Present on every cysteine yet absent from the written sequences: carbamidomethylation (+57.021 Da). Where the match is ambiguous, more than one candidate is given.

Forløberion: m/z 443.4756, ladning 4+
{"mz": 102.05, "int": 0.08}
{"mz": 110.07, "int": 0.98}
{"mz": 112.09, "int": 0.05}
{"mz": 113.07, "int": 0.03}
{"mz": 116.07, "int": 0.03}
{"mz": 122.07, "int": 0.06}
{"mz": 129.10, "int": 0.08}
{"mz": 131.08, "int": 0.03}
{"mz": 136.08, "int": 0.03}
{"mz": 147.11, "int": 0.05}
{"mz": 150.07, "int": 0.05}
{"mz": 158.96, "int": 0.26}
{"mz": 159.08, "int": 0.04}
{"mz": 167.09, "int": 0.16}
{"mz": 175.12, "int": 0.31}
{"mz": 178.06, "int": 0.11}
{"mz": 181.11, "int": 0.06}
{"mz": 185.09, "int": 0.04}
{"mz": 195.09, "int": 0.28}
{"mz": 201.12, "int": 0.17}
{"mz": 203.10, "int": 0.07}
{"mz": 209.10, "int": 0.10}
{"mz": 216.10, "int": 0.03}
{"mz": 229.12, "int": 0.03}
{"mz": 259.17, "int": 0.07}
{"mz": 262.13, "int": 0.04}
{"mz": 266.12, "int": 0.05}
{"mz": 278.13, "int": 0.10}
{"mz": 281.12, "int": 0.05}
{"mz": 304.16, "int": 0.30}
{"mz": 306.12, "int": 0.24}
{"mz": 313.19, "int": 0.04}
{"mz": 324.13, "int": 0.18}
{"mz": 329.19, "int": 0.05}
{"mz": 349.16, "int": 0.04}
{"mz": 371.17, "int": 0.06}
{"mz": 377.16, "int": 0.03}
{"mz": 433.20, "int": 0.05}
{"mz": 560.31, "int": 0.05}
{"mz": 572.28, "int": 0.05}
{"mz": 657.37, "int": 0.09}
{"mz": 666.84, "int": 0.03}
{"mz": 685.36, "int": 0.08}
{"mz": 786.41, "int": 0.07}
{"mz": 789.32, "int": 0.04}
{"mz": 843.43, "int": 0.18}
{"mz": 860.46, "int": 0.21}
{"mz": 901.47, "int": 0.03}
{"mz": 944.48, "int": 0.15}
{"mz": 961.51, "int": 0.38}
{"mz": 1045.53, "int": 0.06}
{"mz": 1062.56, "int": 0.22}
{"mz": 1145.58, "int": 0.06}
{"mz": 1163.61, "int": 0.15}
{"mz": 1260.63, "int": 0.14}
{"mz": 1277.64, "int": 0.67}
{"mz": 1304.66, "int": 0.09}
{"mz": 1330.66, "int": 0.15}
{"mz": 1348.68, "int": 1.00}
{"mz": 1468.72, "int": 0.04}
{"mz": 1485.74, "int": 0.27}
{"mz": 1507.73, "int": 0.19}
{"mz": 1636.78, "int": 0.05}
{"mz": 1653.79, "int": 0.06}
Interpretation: VEGHANTTTGTLREER [secure, 99%]
PTMs: none
Bonds covered: 11 of 15
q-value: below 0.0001
Order not fixed by the main ion series: V1-E2, G10-R13
Assignments:
{"mz": 102.05, "int": 0.08} "immonium E"
{"mz": 110.07, "int": 0.98} "immonium H"
{"mz": 112.09, "int": 0.05} "immonium R-NH3"
{"mz": 113.07, "int": 0.03} "n/a"
{"mz": 116.07, "int": 0.03} "n/a"
{"mz": 122.07, "int": 0.06} "n/a"
{"mz": 129.10, "int": 0.08} "n/a"
{"mz": 131.08, "int": 0.03} "TG-CO internal"
{"mz": 136.08, "int": 0.03} "n/a"
{"mz": 147.11, "int": 0.05} "n/a"
{"mz": 150.07, "int": 0.05} "n/a"
{"mz": 158.96, "int": 0.26} "n/a"
{"mz": 159.08, "int": 0.04} "TG internal"
{"mz": 167.09, "int": 0.16} "GH-CO internal"
{"mz": 175.12, "int": 0.31} "y1"
{"mz": 178.06, "int": 0.11} "n/a"
{"mz": 181.11, "int": 0.06} "HA-CO internal"
{"mz": 185.09, "int": 0.04} "TT-H2O internal"
{"mz": 195.09, "int": 0.28} "GH internal"
{"mz": 201.12, "int": 0.17} "a2"
{"mz": 203.10, "int": 0.07} "TT internal"
{"mz": 209.10, "int": 0.10} "HA internal"
{"mz": 216.10, "int": 0.03} "NT internal"
{"mz": 229.12, "int": 0.03} "b2"
{"mz": 259.17, "int": 0.07} "n/a"
{"mz": 262.13, "int": 0.04} "n/a"
{"mz": 266.12, "int": 0.05} "GHA internal"
{"mz": 278.13, "int": 0.10} "n/a"
{"mz": 281.12, "int": 0.05} "n/a"
{"mz": 304.16, "int": 0.30} "y2"
{"mz": 306.12, "int": 0.24} "EGH-H2O internal"
{"mz": 313.19, "int": 0.04} "n/a"
{"mz": 324.13, "int": 0.18} "EGH internal"
{"mz": 329.19, "int": 0.05} "n/a"
{"mz": 349.16, "int": 0.04} "n/a"
{"mz": 371.17, "int": 0.06} "n/a"
{"mz": 377.16, "int": 0.03} "n/a"
{"mz": 433.20, "int": 0.05} "y3"
{"mz": 560.31, "int": 0.05} "n/a"
{"mz": 572.28, "int": 0.05} "y4-NH3"
{"mz": 657.37, "int": 0.09} "n/a"
{"mz": 666.84, "int": 0.03} "n/a"
{"mz": 685.36, "int": 0.08} "y5-NH3"
{"mz": 786.41, "int": 0.07} "y6-NH3"
{"mz": 789.32, "int": 0.04} "n/a"
{"mz": 843.43, "int": 0.18} "y7-NH3"
{"mz": 860.46, "int": 0.21} "y7"
{"mz": 901.47, "int": 0.03} "n/a"
{"mz": 944.48, "int": 0.15} "y8-NH3"
{"mz": 961.51, "int": 0.38} "y8"
{"mz": 1045.53, "int": 0.06} "y9-NH3"
{"mz": 1062.56, "int": 0.22} "y9"
{"mz": 1145.58, "int": 0.06} "n/a"
{"mz": 1163.61, "int": 0.15} "y10"
{"mz": 1260.63, "int": 0.14} "y11-NH3"
{"mz": 1277.64, "int": 0.67} "y11"
{"mz": 1304.66, "int": 0.09} "n/a"
{"mz": 1330.66, "int": 0.15} "y12-H2O"
{"mz": 1348.68, "int": 1.00} "y12"
{"mz": 1468.72, "int": 0.04} "y13-NH3"
{"mz": 1485.74, "int": 0.27} "y13"
{"mz": 1507.73, "int": 0.19} "n/a"
{"mz": 1636.78, "int": 0.05} "n/a"
{"mz": 1653.79, "int": 0.06} "y15-H2O"

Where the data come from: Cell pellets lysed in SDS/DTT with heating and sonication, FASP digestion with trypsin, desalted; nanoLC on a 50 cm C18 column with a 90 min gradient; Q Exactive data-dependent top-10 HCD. Experimental condition: material: cell pellet. The proteins were cleaved with trypsin. Analysis was carried out on Q Exactive.